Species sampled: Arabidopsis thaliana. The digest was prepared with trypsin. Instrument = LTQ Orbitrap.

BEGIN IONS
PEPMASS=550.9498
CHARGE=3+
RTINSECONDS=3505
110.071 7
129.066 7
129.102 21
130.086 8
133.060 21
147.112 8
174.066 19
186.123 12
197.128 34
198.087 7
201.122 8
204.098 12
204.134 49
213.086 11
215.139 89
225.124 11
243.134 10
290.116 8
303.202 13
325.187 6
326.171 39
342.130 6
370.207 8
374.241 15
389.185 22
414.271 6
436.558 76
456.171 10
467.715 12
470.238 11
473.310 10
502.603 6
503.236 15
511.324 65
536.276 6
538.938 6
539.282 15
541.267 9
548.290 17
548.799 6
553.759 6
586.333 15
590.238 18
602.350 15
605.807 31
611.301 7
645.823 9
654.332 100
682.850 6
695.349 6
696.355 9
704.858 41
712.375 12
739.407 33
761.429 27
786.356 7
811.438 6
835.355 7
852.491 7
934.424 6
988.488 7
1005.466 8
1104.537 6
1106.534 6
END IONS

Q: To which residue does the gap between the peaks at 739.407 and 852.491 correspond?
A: Observed difference: 113.084. Matching residue: leucine or isoleucine (L/I). Residue mass: 113.084.

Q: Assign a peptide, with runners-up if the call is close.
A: EITPDENIHEVAVGK
Estimated confidence: very strong, 99%

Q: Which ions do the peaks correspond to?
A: 147.11 -> y1, 204.13 -> y2, 303.20 -> y3, 374.24 -> y4, 473.31 -> y5, 602.35 -> y6, 739.41 -> y7, 370.21 -> y7^2, 852.49 -> y8, 548.29 -> y10^2, 605.81 -> y11^2, 654.33 -> y12^2, 436.56 -> y12^3, 704.86 -> y13^2, 470.24 -> y13^3, 243.13 -> b2, 129.10 -> y1-H2O, 130.09 -> y1-NH3, 186.12 -> y2-H2O, 539.28 -> y10-H2O^2, 645.82 -> y12-NH3^2, 225.12 -> b2-H2O, 326.17 -> b3-H2O, 215.14 -> a2, 213.09 -> int(PD), 342.13 -> int(PDE), 456.17 -> int(PDEN), 110.07 -> imm. H